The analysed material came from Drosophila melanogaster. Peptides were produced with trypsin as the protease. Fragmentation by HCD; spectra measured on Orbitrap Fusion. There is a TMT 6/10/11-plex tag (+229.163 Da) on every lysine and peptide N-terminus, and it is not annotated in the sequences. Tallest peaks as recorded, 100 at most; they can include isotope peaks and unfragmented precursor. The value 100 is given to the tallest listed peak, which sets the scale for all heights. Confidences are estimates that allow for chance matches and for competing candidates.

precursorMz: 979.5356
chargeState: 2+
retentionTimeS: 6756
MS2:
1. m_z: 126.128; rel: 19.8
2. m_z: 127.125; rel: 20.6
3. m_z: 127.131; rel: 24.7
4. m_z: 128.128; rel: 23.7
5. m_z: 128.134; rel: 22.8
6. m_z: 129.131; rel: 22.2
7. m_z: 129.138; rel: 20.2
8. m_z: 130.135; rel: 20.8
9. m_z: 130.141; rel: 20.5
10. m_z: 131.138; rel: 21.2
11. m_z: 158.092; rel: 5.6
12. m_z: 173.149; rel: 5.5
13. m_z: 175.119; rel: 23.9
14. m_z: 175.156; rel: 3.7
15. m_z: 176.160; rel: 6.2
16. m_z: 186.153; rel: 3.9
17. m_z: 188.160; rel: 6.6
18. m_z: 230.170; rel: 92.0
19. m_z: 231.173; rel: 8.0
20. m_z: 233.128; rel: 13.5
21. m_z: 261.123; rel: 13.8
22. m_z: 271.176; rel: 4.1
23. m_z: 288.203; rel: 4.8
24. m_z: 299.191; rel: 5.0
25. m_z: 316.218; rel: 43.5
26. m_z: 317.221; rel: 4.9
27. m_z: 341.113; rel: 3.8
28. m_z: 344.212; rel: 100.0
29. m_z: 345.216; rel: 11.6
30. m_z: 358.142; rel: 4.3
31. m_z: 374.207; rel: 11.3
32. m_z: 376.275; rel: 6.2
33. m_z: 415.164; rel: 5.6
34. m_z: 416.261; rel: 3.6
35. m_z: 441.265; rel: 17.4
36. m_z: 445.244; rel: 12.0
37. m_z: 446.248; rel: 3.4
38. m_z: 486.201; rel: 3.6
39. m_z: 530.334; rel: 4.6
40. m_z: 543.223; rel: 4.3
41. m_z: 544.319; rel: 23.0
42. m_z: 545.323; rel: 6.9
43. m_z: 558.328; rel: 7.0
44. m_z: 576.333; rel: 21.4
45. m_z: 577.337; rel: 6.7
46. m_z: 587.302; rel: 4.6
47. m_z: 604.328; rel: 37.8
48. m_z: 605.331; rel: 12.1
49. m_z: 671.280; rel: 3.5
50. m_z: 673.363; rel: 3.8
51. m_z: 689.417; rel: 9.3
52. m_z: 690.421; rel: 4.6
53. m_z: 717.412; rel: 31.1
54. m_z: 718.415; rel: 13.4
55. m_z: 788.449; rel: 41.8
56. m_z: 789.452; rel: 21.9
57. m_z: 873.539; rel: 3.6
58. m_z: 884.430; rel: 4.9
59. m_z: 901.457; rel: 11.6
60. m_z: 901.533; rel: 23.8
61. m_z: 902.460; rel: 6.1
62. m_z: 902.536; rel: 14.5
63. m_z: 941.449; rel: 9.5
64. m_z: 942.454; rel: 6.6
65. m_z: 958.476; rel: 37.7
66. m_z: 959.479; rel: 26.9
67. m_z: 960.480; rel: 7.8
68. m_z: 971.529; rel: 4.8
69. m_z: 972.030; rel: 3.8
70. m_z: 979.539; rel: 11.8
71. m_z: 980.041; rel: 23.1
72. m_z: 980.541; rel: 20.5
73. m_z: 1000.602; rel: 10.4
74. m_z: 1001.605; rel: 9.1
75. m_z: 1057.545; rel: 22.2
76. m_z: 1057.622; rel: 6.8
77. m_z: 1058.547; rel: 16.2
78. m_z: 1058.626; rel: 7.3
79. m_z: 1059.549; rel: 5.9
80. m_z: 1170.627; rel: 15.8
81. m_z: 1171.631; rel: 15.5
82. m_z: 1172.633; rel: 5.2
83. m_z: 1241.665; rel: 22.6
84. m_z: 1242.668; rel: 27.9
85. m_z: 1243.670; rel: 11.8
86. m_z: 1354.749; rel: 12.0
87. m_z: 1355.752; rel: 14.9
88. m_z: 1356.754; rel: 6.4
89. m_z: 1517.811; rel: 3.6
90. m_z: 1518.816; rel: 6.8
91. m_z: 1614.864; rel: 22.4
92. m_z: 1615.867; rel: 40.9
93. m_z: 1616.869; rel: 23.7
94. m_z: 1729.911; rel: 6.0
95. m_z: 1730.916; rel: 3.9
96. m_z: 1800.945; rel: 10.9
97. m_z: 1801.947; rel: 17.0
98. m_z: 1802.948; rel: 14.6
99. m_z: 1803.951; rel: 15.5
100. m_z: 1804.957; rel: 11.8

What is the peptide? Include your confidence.
NPYLALVGPMEQQLR (very high)

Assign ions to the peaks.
[(126.128, "reporter"), (127.125, "reporter"), (127.131, "reporter"), (128.128, "reporter"), (128.134, "reporter"), (129.131, "reporter"), (129.138, "reporter"), (130.135, "reporter"), (130.141, "reporter"), (131.138, "reporter"), (158.092, "y1-NH3+"), (175.119, "y1+"), (230.170, "whole tag"), (231.173, "whole tag 13C"), (233.128, "int(PY-CO)"), (261.123, "int(PY)"), (271.176, "y2-NH3+"), (288.203, "y2+"), (316.218, "a1+"), (317.221, "a1+ 13C"), (344.212, "b1+"), (345.216, "b1+ 13C"), (358.142, "int(PME)"), (374.207, "int(PYL)"), (415.164, "int(GPME)"), (416.261, "y3+"), (441.265, "b2+"), (445.244, "int(PYLA)"), (446.248, "int(PYLA) 13C"), (486.201, "int(PMEQ)"), (544.319, "y4+"), (545.323, "y4+ 13C"), (558.328, "int(PYLAL)"), (576.333, "a3+"), (577.337, "a3+ 13C"), (587.302, "b3-NH3+"), (604.328, "b3+"), (605.331, "b3+ 13C"), (673.363, "y5+"), (689.417, "a4+"), (690.421, "a4+ 13C"), (717.412, "b4+"), (718.415, "b4+ 13C"), (788.449, "b5+"), (789.452, "b5+ 13C"), (873.539, "a6+"), (884.430, "y7-NH3+"), (901.457, "y7+"), (901.533, "b6+"), (902.460, "y7+ 13C"), (902.536, "b6+ 13C"), (941.449, "y8-NH3+"), (942.454, "y8-NH3+ 13C"), (958.476, "y8+"), (959.479, "y8+ 13C"), (960.480, "y8+ 13C2"), (979.539, "parent++"), (980.041, "parent++ 13C"), (980.541, "parent++ 13C2"), (1000.602, "b7+"), (1001.605, "b7+ 13C"), (1057.545, "y9+"), (1057.622, "b8+"), (1058.547, "y9+ 13C"), (1058.626, "b8+ 13C"), (1059.549, "y9+ 13C2"), (1170.627, "y10+"), (1171.631, "y10+ 13C"), (1172.633, "y10+ 13C2"), (1241.665, "y11+"), (1242.668, "y11+ 13C"), (1243.670, "y11+ 13C2"), (1354.749, "y12+"), (1355.752, "y12+ 13C"), (1356.754, "y12+ 13C2"), (1517.811, "y13+"), (1614.864, "y14+"), (1615.867, "y14+ 13C"), (1616.869, "y14+ 13C2")]